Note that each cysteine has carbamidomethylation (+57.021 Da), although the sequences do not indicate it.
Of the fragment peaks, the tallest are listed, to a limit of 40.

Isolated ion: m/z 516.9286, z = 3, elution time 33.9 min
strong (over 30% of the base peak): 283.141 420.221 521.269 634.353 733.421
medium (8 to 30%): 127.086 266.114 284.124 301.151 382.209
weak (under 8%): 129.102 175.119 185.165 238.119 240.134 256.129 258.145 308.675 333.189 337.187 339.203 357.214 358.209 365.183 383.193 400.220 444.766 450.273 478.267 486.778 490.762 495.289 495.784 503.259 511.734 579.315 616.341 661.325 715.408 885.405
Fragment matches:
175.119 → y1 +R
885.405 → y8
511.734 → y9++ +H
661.325 → y12++ +TVV
Assignment: AGVTVVHCSASAPHR
Confidence: 90%
Formula: C64H105N23O20S; Monoisotopic mass: 1547.7627 Da; Precursor mass error: +0.8 ppm; Backbone bonds with an ion: 4 of 14; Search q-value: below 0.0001; Protein match: ESX-3 secretion system protein EccC3 (eccC3, P9WNA9); Protein positions: 335-349; Precursor neutral mass: 1547.764 Da

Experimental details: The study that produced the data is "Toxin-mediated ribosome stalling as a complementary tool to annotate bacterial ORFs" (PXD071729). Organism(s): Mycobacterium tuberculosis H37Rv. Cleaved with trypsin. Spectrometer: Orbitrap Eclipse.